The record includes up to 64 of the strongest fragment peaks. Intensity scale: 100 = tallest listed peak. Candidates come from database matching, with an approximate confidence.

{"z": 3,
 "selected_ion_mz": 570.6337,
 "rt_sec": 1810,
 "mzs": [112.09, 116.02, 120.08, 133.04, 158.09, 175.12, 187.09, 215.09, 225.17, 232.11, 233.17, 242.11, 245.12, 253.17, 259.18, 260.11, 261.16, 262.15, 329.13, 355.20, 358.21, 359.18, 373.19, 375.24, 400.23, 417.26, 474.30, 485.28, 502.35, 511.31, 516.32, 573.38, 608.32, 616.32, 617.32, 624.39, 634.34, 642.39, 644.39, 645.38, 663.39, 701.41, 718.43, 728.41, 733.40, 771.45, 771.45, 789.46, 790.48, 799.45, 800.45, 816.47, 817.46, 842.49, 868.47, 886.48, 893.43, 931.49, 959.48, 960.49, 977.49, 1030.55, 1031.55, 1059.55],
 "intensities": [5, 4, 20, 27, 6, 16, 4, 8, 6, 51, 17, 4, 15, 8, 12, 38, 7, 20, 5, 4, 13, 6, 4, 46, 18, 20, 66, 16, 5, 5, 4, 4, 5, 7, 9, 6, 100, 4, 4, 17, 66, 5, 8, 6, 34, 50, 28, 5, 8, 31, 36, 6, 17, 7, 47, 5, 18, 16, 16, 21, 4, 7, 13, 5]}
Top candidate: FIRIDTAC[+57.0215]VC[+57.0215]VLSR
Assignment confidence: firm, 99%
Modified residues: carbamidomethylation on C8 and carbamidomethylation on C10
Formula: C73H124N22O21S2
Monoisotopic mass: 1708.8753 Da
Error: +2.3 ppm
Bond coverage: 10 of 13
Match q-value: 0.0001
Protein: Beta-nerve growth factor (NGF, A0A384V8Y9)
Location: 222-235
Organism: Oryctolagus cuniculus
Neutral mass: 1708.879 Da
Fragment ions:
112.09  imm R-NH3
120.08  imm F
133.04  imm C(cam)
158.09  y1-NH3
175.12  y1
232.11  internal C[+57.0215]V-CO
233.17  a2
245.12  y2-NH3
260.11  internal C[+57.0215]V
261.16  b2
262.15  y2
358.21  y3-NH3
359.18  internal VC[+57.0215]V
373.19  internal C[+57.0215]VL
375.24  y3
400.23  b3-NH3
417.26  b3
474.30  y4
616.32  y5-H2O
617.32  y5-NH3
634.34  y5
645.38  b5
728.41  b6-H2O
733.40  y6
789.46  a7
799.45  b7-H2O
817.46  b7
893.43  y7
959.48  b8-H2O
977.49  b8
1059.55  b9-NH3

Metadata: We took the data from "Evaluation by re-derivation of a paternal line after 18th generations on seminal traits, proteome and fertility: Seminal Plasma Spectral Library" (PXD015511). The material is from Oryctolagus cuniculus. Sample details: strain: paternal line R; material: seminal plasma; extract: 1D SDS-PAGE gel slices, in-gel trypsin digest. The proteins had been digested by trypsin. Mass spectrometer used: TripleTOF 5600.